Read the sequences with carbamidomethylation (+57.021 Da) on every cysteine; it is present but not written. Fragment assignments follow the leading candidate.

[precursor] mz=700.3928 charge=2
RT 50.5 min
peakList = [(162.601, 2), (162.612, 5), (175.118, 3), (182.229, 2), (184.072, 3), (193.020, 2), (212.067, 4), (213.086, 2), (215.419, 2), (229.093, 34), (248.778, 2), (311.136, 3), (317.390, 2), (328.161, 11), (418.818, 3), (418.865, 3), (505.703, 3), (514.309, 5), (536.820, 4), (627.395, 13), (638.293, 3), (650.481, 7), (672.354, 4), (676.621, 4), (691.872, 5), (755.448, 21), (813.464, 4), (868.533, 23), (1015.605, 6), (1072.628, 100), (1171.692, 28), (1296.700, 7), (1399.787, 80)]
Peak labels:
| m/z | ion |
|---|---|
| 514.309 | y4 |
| 627.395 | y5 +L |
| 755.448 | y6 +Q |
| 868.533 | y7 +I |
| 1015.605 | y8 +F |
| 1072.628 | y9 +G |
| 536.820 | y9²⁺ |
| 1171.692 | y10 +V |
| 229.093 | b2 +NN |
| 328.161 | b3 +V |
| 212.067 | b2-NH3 |
| 311.136 | b3-NH3 |
| 691.872 | parent-NH3²⁺ |
| 1399.787 | parent |
Peptide: NNVGFIQLNRPK (0.99)
PTMs: none
Chemical formula: C62H102N20O17
Calculated mass: 1398.7732 Da
Precursor mass error: -1.5 ppm
Matched intensity: 84%
From protein: Enoyl-CoA hydratase, mitochondrial (echs1, A0A6P6L5I2)
Residues: 46-57
Precursor neutral mass: 1398.771 Da

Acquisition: Species sampled: Carassius carassius. Sample conditions: material: brain; extract: phosphopeptides (TiO2 enrichment). Digestion of the proteins employed trypsin. The spectra were recorded on Q Exactive.